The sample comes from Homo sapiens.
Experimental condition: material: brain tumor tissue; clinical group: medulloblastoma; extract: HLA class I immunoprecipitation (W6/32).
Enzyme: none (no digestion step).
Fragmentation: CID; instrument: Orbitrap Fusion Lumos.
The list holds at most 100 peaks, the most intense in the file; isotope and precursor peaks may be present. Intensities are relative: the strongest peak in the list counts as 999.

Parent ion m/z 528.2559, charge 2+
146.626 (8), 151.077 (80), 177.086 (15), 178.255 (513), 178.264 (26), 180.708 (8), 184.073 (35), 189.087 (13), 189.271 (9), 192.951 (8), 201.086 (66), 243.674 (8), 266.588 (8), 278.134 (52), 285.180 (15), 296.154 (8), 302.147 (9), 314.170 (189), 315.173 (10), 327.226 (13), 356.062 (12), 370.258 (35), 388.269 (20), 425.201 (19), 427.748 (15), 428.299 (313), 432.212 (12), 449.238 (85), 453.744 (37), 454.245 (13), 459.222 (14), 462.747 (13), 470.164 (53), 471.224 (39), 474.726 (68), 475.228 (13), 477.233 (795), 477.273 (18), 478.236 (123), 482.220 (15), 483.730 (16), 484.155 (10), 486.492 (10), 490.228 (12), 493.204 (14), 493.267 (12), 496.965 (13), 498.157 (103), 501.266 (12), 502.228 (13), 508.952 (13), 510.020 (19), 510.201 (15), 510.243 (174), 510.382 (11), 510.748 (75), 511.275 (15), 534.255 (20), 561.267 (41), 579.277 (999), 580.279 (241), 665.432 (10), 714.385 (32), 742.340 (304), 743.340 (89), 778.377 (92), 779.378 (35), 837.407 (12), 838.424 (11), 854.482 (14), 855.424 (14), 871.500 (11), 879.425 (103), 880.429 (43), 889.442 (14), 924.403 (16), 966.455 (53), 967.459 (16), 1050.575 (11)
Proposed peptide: AELYGPFTSA 99%
Mods: none | Share of listed intensity explained: 63% | Bonds covered: 8 of 9 | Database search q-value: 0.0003 | Source protein: CD2 antigen cytoplasmic tail-binding protein 2 (CD2BP2, O95400) | Position in protein: 293-302 | Precursor neutral mass: 1054.497 Da | Order not shown by the fragments: A1-E2
Assigned peaks:
- y2, 177.086
- TS internal, 189.087
- b2, 201.086
- y3, 278.134
- GPF internal, 302.147
- b3, 314.170
- b3 13C, 315.173
- y4, 425.201
- a4, 449.238
- b4-H2O, 459.222
- b4, 477.233
- b4 13C, 478.236
- b5, 534.255
- y6-H2O, 561.267
- y6, 579.277
- y6 13C, 580.279
- y7, 742.340
- y7 13C, 743.340
- b7, 778.377
- b7 13C, 779.378
- y8-H2O, 837.407
- y8, 855.424
- b8, 879.425
- b8 13C, 880.429
- b9, 966.455
- b9 13C, 967.459